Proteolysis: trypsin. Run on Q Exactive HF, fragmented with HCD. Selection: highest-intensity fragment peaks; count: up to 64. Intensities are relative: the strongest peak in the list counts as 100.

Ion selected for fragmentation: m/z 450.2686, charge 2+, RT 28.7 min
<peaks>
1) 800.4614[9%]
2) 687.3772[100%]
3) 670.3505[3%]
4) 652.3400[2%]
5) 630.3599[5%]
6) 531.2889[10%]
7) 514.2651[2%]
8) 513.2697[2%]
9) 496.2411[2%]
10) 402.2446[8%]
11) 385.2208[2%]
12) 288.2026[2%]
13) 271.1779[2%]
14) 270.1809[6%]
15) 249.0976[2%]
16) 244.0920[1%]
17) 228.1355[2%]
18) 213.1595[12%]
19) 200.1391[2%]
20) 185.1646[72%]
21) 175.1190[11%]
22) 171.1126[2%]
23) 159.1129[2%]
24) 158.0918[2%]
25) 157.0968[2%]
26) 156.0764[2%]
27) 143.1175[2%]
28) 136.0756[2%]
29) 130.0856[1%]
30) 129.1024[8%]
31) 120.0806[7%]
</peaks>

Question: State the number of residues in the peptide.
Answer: The peptide has 8 residues.

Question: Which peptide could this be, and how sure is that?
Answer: VIGVENLR
Estimated confidence: 99%
Could also be: -

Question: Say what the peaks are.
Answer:
129.1024	int. GV-CO
143.1175	int. IG-CO
157.0968	int. GV
158.0918	y1-NH3
171.1126	int. IG
175.1190	y1
185.1646	a2
200.1391	int. NL-CO
213.1595	b2
228.1355	int. NL
244.0920	int. EN
270.1809	b3
271.1779	y2-NH3
288.2026	y2
385.2208	y3-NH3
402.2446	y3
514.2651	y4-NH3
531.2889	y4
630.3599	y5
670.3505	y6-NH3
687.3772	y6
800.4614	y7